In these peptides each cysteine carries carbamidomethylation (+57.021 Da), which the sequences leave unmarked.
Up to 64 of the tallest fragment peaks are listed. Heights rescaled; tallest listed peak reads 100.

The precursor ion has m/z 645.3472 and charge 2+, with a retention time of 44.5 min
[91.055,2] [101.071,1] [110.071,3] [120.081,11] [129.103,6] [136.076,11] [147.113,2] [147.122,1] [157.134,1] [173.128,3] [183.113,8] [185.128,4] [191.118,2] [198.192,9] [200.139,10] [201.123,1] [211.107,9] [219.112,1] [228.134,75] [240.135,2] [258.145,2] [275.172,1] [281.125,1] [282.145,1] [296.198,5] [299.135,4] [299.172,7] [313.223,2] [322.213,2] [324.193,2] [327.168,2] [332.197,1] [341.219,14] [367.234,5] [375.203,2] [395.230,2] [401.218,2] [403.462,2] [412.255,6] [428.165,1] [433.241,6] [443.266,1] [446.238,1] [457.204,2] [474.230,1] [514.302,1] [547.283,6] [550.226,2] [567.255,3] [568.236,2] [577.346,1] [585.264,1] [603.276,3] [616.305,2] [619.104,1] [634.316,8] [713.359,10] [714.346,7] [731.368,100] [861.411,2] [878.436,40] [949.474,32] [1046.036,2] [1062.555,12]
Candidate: LNIAFPSNGTQK, 0.99
Modified residues: none | Calculated mass: 1288.6776 Da | Mass error: +1.8 ppm | Matched intensity: 84% | Species: Schistosoma mansoni | Neutral mass: 1288.680 Da
Peak annotations: 101.071 = immonium Q | 120.081 = immonium F | 129.103 = y_1-H2O | 147.113 = y_1 | 157.134 = internal IA-CO | 185.128 = internal IA | 191.118 = internal AF-CO | 200.139 = a_2 | 211.107 = b_2-NH3 | 219.112 = internal AF | 228.134 = b_2 | 258.145 = y_2-NH3 | 275.172 = y_2 | 281.125 = internal PSN-H2O | 299.135 = internal PSN | 299.172 = internal NIA | 313.223 = a_3 | 324.193 = b_3-NH3 | 332.197 = internal IAF | 341.219 = b_3 | 395.230 = b_4-NH3 | 412.255 = b_4 | 433.241 = y_4 | 446.238 = internal NIAF | 457.204 = internal PSNGT | 547.283 = y_5 | 585.264 = internal PSNGTQ | 616.305 = y_6-H2O | 634.316 = y_6 | 713.359 = y_7-H2O | 714.346 = y_7-NH3 | 731.368 = y_7 | 861.411 = y_8-NH3 | 878.436 = y_8 | 949.474 = y_9 | 1062.555 = y_10

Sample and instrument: Species of origin: Schistosoma mansoni. The sample was digested using trypsin.